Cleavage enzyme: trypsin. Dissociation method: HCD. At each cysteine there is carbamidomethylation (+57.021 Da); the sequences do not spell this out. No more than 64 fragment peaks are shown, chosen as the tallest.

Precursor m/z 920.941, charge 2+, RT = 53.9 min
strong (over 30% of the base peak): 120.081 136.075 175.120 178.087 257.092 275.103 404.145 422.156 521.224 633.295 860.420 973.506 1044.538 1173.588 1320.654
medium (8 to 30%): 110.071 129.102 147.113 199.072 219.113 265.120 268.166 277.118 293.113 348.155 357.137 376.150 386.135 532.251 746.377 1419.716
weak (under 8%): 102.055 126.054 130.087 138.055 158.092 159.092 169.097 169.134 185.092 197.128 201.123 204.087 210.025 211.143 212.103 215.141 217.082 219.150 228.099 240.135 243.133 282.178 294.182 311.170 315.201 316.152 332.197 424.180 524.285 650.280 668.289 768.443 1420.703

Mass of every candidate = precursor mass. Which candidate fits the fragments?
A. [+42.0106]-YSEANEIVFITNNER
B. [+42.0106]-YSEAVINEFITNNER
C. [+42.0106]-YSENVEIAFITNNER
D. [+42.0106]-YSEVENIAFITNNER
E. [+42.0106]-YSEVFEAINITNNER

Candidate E: [+42.0106]-YSEVFEAINITNNER.

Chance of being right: 0.99
What each peak is:
404.145	b3-H2O
422.156	b3
1320.654	y11
275.103	b2-H2O
860.420	y7
1044.538	y9
973.506	y8
1173.588	y10
633.295	y5
178.087	a1
136.075	immonium Y
521.224	b4
175.120	y1
120.081	immonium F
293.113	b2
348.155	internal FEA
265.120	a2
746.377	y6
277.118	internal FE
532.251	y4
1419.716	y12
199.072	internal SE-H2O
102.055	immonium E
158.092	y1-NH3
197.128	internal IT-H2O
217.082	internal SE
316.152	internal SEV
668.289	b5
215.141	internal IT
650.280	b5-H2O